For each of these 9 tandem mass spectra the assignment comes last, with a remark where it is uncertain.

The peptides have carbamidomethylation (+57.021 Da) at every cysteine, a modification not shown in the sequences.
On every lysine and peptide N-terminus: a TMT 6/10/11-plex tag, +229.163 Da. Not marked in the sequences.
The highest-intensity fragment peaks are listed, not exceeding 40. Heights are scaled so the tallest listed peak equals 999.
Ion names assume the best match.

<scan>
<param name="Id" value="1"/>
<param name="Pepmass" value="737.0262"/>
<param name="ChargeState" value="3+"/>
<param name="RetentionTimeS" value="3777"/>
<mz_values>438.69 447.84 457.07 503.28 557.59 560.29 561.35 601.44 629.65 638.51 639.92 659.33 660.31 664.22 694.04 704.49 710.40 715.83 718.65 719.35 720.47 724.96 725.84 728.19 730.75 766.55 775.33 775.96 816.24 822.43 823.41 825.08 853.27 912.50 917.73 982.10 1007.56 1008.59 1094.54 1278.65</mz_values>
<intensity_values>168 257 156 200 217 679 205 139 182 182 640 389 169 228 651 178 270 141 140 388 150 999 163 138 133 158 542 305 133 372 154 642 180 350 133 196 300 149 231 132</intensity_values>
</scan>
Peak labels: none made
Peptide: unidentified

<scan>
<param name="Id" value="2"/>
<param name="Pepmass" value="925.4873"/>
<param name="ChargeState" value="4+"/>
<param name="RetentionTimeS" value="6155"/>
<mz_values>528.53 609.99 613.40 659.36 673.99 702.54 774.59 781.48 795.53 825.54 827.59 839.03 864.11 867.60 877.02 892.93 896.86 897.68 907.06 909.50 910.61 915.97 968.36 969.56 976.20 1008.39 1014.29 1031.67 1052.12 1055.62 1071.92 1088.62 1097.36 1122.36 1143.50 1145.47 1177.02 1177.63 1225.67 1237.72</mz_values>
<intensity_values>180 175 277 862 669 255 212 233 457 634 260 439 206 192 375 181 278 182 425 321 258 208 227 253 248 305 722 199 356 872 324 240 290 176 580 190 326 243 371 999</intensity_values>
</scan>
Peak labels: none made
Peptide: no peptide assigned

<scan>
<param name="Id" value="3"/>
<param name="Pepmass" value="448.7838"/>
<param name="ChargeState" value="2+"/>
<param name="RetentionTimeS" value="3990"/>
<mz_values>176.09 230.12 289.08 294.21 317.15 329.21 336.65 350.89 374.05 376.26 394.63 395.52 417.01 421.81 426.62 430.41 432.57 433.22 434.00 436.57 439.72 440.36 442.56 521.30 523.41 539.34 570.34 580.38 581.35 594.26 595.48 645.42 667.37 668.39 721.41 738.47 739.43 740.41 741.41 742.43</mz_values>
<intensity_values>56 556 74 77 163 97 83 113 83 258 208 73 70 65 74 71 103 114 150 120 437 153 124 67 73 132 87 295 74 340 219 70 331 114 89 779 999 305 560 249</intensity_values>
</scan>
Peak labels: none made
Peptide: none found

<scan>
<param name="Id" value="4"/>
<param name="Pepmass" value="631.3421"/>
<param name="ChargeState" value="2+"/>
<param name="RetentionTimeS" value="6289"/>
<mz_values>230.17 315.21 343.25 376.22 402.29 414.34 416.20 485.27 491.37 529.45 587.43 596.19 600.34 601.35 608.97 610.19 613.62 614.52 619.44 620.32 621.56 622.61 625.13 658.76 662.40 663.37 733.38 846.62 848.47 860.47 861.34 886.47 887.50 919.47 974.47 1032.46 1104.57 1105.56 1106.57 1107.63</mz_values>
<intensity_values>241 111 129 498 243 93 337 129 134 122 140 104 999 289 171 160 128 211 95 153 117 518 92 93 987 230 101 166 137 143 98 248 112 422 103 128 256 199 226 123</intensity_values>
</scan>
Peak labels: none made
Peptide: unassigned

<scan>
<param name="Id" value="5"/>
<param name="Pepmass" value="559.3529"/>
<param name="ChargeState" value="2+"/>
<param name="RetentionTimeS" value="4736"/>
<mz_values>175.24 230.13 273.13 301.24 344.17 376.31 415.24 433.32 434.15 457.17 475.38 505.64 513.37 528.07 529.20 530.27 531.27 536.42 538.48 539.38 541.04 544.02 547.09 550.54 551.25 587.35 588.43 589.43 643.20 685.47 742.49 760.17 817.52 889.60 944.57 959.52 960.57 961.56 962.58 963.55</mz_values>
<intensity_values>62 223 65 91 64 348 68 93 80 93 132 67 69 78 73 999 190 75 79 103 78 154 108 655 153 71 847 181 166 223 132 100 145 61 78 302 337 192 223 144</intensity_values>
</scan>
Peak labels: 376.31: y1, 433.32: y2, 530.27: y3, 475.38: b3, 588.43: b4, 685.47: b5, 742.49: b6, 415.24: y2-H2O, 513.37: y3-NH3, 457.17: b3-H2O, 550.54: precursor-H2O(2+), 531.27: y3 13C, 589.43: b4 13C
Peptide: GTSLPGK
Chance of being right: 65%
Other contenders: nothing close

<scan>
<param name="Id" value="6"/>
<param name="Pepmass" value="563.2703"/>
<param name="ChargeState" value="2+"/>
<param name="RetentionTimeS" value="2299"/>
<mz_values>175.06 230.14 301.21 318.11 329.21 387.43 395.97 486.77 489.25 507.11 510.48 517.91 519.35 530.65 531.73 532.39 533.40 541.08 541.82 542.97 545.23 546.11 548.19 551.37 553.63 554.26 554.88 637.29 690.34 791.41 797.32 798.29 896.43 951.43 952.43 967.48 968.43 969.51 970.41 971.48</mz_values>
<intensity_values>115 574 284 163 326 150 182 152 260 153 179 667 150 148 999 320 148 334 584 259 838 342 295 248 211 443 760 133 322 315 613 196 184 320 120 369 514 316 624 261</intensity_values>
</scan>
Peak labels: 175.06: y1, 637.29: y5, 797.32: y6, 329.21: b1, 489.25: b2, 690.34: b4, 791.41: b5, 951.43: b6, 318.11: y2-NH3, 301.21: a1, 548.19: a3, 554.26: precursor-H2O(2+), 798.29: y6 13C, 952.43: b6 13C
Peptide: VCSNTCR
Chance of being right: 80%
Other contenders: nothing close

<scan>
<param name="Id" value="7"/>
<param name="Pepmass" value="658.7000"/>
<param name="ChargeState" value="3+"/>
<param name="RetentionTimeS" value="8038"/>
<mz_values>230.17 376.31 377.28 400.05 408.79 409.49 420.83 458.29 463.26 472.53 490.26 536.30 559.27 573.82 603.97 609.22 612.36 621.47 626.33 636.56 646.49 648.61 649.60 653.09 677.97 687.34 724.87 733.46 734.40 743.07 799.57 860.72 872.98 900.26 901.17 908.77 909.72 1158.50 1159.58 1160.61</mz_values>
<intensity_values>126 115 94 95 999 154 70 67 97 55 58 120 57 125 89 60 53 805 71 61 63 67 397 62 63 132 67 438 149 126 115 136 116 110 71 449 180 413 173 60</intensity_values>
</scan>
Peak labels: 621.47: y8(2+), 743.07: y10(2+), 490.26: b2, 733.46: b4, 1158.50: b7, 612.36: y8-H2O(2+), 472.53: b2-H2O, 408.79: y5(2+) or y8-H2O(3+), 799.57: y11(2+) or y5-NH3, 734.40: b4 13C, 1159.58: b7 13C
Peptide: FLQDYFDGNLKR
Chance of being right: 60%
Other contenders: nothing close

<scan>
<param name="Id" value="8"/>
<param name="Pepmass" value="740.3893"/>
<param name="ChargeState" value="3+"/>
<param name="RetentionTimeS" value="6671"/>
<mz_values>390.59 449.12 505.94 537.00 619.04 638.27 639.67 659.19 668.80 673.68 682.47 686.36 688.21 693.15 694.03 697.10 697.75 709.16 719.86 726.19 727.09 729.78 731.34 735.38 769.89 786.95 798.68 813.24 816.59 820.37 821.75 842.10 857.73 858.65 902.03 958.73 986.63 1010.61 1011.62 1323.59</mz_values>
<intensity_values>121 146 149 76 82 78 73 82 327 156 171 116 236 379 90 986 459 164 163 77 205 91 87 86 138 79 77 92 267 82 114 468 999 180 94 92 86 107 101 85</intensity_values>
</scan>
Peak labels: none made
Peptide: not identified

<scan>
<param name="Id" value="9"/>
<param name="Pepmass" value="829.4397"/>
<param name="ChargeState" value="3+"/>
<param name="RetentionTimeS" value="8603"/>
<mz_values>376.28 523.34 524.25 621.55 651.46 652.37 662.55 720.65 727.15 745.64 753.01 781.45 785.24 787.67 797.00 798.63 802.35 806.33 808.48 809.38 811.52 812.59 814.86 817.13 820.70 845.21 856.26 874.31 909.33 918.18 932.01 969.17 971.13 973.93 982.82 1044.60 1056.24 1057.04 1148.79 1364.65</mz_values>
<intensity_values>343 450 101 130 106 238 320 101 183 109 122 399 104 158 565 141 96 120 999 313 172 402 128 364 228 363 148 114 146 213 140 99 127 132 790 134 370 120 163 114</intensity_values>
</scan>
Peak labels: 376.28: y1, 523.34: y2, 652.37: y3, 781.45: y4, 798.63: y11(2+), 662.55: b4, 797.00: b12(2+), 918.18: b14(2+), 982.82: b15(2+), 1056.24: b16(2+), 524.25: y2 13C
Peptide: GYLVTQDELDQTLEEFK
Chance of being right: 90%
Other contenders: nothing close
Matched intensity: 41%

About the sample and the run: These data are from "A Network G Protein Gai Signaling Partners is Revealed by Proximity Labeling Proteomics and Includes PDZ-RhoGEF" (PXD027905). Sample species: Homo sapiens. Enzyme: trypsin. Run on Orbitrap Fusion, fragmented with CID. Fragment tolerance: 0.5 m/z.